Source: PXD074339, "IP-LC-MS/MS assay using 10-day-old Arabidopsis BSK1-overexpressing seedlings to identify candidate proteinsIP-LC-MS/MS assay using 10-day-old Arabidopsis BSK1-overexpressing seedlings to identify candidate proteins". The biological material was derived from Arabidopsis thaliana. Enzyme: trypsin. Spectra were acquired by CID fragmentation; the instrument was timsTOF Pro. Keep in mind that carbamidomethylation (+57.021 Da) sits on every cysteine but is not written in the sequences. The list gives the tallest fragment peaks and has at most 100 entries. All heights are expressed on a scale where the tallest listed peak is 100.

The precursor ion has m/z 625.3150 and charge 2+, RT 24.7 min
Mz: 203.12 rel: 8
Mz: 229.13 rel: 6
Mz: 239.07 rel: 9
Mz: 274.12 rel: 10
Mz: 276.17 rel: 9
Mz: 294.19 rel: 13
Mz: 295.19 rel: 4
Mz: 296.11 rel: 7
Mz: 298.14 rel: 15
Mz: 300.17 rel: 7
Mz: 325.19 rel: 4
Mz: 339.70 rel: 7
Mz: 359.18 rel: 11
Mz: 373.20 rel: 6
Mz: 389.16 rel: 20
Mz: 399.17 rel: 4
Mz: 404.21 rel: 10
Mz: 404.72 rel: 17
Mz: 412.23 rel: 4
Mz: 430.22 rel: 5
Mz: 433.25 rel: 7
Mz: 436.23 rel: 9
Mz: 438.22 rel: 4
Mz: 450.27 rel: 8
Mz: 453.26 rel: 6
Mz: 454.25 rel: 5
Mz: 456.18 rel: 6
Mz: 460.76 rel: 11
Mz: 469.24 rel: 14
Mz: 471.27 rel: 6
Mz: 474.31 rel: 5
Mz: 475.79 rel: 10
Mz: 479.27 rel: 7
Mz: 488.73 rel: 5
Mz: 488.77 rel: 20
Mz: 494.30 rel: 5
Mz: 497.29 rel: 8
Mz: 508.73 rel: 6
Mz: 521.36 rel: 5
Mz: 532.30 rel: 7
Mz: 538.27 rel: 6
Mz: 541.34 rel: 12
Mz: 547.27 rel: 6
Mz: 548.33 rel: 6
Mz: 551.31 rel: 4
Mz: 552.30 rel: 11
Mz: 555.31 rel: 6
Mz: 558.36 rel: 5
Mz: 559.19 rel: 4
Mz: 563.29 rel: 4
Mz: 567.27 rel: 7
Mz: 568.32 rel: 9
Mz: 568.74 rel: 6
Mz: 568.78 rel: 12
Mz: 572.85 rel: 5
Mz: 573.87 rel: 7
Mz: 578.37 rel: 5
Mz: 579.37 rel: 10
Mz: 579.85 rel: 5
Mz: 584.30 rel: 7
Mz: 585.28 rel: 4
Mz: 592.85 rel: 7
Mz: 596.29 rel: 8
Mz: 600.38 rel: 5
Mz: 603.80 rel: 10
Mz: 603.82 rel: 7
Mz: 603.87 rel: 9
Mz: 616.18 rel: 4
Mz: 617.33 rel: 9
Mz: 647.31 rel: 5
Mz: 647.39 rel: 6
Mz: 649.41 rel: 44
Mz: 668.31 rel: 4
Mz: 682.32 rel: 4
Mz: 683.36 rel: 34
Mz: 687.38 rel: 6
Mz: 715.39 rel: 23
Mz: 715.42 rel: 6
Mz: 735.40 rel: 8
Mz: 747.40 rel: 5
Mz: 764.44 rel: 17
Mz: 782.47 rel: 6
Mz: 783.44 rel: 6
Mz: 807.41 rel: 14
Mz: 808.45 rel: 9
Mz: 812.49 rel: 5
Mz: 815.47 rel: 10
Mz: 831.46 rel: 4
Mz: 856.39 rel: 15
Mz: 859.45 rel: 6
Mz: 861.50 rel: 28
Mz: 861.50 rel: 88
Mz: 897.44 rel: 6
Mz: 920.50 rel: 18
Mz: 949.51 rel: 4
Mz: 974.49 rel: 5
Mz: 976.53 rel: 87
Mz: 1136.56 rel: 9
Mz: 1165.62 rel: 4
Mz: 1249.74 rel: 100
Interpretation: LCDPDAGKVFK 0.99
Modifications: only the fixed ones; Elemental formula: C55H88N14O17S; Mass error: -1.4 ppm; Share of listed intensity explained: 24%; Bonds covered: 8 of 10
Peaks accounted for: {"274.12": "b2", "276.17": "y2-H2O", "294.19": "y2", "488.77": "y9++", "521.36": "y4", "568.32": "int. PDAGKV", "568.78": "y10++", "578.37": "y5", "649.41": "y6", "764.44": "y7", "861.50": "y8", "976.53": "y9", "1136.56": "y10"}